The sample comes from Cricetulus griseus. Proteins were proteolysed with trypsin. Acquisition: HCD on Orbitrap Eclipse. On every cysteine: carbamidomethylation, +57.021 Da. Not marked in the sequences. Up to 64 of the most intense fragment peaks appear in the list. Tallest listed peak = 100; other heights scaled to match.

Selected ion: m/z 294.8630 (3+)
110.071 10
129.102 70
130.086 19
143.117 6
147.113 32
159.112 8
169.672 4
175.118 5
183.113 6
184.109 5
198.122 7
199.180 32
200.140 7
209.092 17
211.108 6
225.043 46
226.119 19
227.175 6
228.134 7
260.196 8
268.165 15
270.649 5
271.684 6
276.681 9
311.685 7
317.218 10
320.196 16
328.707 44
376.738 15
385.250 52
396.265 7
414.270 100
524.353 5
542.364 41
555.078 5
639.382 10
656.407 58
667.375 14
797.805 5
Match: ILNKPGLK, 50%; alternatively LLNKPGLK, 50%
What each peak is for the first candidate: 129.102 y1-H2O | 130.086 y1-NH3 | 147.113 y1 | 159.112 y3++ | 199.180 a2 | 200.140 internal-LN-CO | 227.175 b2 | 228.134 internal-LN | 260.196 y2 | 268.165 internal-PGL | 271.684 y5++ | 317.218 y3 | 320.196 y6-NH3++ | 328.707 y6++ | 376.738 y7-NH3++ | 385.250 y7++ | 414.270 y4 | 542.364 y5 | 639.382 y6-NH3 | 656.407 y6